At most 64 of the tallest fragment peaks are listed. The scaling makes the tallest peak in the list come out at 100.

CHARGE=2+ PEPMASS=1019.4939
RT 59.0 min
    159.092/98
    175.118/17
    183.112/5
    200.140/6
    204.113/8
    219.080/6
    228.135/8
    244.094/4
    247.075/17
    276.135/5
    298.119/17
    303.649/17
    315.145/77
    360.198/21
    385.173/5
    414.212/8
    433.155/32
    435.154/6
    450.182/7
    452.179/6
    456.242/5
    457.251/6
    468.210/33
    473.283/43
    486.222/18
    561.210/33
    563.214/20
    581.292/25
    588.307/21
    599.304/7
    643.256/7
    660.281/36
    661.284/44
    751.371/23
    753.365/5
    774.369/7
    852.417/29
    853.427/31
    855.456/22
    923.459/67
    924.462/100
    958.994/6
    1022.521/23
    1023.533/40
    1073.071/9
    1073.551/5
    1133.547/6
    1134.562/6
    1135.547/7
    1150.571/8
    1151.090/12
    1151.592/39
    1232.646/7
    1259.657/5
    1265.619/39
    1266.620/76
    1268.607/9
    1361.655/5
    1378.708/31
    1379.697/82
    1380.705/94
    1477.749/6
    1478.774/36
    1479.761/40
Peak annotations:
175.118 y(1) +R
360.198 y(4) +GGA
473.283 y(5) +L
588.307 y(6) +D
751.371 y(7) +Y
852.417 y(8) +T
923.459 y(9) +A
1022.521 y(10) +V
1150.571 y(11) +Q
1265.619 y(12) +D
1378.708 y(13) +I
1477.749 y(14) +V
247.075 b(2) +DM
433.155 b(3) +W
561.210 b(4) +Q
660.281 b(5) +V
1133.547 y(11)-NH3
1361.655 y(13)-NH3
643.256 b(5)-NH3
219.080 a(2)
228.135 int LGG
414.212 int WQV
456.242 int QVID
159.092 imm(W)
853.427 y(8) 13C
Suggested sequence: DMWQVIDQVATYDLGGAR (99%)
Modifications: none; Formula: C89H136N24O29S; Precursor mass error: +5.2 ppm; Explained intensity: 40%; Bonds covered: 14 of 17; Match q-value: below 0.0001; Neutral mass: 2036.973 Da

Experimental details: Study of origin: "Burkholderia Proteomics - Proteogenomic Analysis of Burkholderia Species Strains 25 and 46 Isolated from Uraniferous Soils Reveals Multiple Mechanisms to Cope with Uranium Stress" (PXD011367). Source organism: Burkholderia sp. H5.7(2011). Sample conditions: strain: SRS-46; genome: SAMN08567954; material: cells; treatment: untreated (no uranium); dose: 0 µM uranium; time: 1 day; medium: 4 M medium with 0.04% yeast extract. Proteins were cut into peptides with trypsin. The data come from Q Exactive.